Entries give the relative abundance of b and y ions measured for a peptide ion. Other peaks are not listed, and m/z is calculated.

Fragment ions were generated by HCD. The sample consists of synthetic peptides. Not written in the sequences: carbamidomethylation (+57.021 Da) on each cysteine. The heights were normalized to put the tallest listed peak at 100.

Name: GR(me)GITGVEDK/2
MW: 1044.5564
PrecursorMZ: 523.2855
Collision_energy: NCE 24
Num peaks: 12
147.113 29 y1
228.146 3 b2
262.140 78 y2
391.182 13 y3
398.251 4 b4
499.299 4 b5
556.320 9 b6
648.320 4 y6
655.389 39 b7
784.431 100 b8
818.425 9 y8
899.458 79 b9

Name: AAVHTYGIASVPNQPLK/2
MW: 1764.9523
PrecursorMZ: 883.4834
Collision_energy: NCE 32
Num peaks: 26
147.113 6 y1
242.150 1 b3
260.197 2 y2
357.250 32 y3
379.209 25 b4
480.257 25 b5
485.308 1 y4
643.320 11 b6
696.404 65 y6
700.341 13 b7
705.362 1 b14 2+
762.912 16 y14 2+
795.472 8 y7
812.446 5 y15 2+
813.425 18 b8
882.504 12 y8
884.462 100 b9
953.541 22 y9
971.495 6 b10
1066.625 5 y10
1070.563 7 b11
1123.647 22 y11
1286.710 17 y12
1387.758 14 y13
1409.717 4 b14
1524.817 1 y14

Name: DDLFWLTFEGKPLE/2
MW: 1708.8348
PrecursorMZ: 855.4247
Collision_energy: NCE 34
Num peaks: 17
148.060 6 y1
231.061 20 b2
261.145 8 y2
344.145 100 b3
358.197 54 y3
486.292 11 y4
491.214 31 b4
543.314 24 y5
672.356 14 y6
677.293 20 b5
790.377 6 b6
819.425 14 y7
891.425 2 b7
920.472 27 y8
1033.556 20 y9
1219.636 12 y10
1366.704 2 y11

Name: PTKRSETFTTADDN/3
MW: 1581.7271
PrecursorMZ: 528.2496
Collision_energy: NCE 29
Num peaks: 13
133.061 59 y1
199.108 7 b2
248.088 12 y2
400.717 5 b7 2+
474.251 18 b8 2+
524.775 38 b9 2+
575.299 63 b10 2+
610.817 47 b11 2+
668.331 87 b12 2+
725.844 100 b13 2+
800.426 7 b7
947.495 11 b8
1048.542 7 b9

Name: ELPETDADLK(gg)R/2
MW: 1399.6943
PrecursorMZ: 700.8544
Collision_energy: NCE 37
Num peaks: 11
175.119 20 y1
243.134 6 b2
417.257 7 y2
530.341 36 y3
579.791 14 y9 2+
645.368 18 y4
716.405 53 y5
831.432 41 y6
932.480 100 y7
1061.522 57 y8
1158.575 41 y9

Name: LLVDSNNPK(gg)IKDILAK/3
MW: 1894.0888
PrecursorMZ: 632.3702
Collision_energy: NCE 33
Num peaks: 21
147.113 20 y1
218.150 30 y2
227.175 77 b2
326.244 2 b3
331.234 17 y3
444.318 18 y4
521.835 2 y8 2+
559.345 12 y5
570.361 49 y9 2+
627.382 17 y10 2+
684.404 14 y11 2+
687.440 19 y6
727.920 51 y12 2+
785.433 76 y13 2+
800.524 12 y7
834.968 100 y14 2+
891.510 19 y15 2+
1042.662 5 y8
1139.715 45 y9
1253.758 6 y10
1451.785 4 b12

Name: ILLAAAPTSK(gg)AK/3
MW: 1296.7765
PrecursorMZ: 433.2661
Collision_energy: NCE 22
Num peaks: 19
147.113 3 y1
227.175 76 b2
340.259 9 b3
373.214 95 y6 2+
408.732 19 y7 2+
411.297 5 b4
444.251 5 y8 2+
479.769 12 y9 2+
482.334 7 b5
536.311 25 y10 2+
540.824 3 b10 2+
547.320 14 y4
553.371 6 b6
592.854 12 y11 2+
648.367 15 y5
745.420 100 y6
816.457 14 y7
887.495 9 y8
958.532 4 y9